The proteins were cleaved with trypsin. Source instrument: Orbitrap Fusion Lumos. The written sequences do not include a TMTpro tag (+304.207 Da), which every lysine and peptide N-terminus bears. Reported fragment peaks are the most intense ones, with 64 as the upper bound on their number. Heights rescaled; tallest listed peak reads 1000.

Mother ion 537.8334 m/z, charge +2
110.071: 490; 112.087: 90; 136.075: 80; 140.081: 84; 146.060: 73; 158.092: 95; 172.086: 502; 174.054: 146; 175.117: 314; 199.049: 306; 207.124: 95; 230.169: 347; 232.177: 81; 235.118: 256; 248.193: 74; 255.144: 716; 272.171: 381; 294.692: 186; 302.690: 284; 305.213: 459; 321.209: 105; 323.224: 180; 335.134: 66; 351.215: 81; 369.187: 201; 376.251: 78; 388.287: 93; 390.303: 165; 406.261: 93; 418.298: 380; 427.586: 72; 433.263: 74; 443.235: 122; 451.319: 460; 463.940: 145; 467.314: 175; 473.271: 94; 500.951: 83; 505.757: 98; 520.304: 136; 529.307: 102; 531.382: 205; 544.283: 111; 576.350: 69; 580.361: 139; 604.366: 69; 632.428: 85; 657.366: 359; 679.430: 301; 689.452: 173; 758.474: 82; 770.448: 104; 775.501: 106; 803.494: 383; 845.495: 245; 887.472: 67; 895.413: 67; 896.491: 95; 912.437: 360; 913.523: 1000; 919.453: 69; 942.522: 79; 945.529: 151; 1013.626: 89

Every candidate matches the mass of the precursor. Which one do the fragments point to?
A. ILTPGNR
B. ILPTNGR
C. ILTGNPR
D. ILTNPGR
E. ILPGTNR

C, i.e. ILTGNPR. Ion matches (b and y): 7 for A, 5 for B, 10 for C, 7 for D and 5 for E.

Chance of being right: 0.99
Fragment ions: y2-NH3 255.14, cleaved tag 305.21, b5 803.49, y2 272.17, b1 418.30, y6 657.37, y1 175.12, b2 531.38, y3-NH3 369.19, b4 689.45, a1 390.30, y4 443.24, y5 544.28, a5 775.50, y1-NH3 158.09, imm R-NH3 112.09, b3 632.43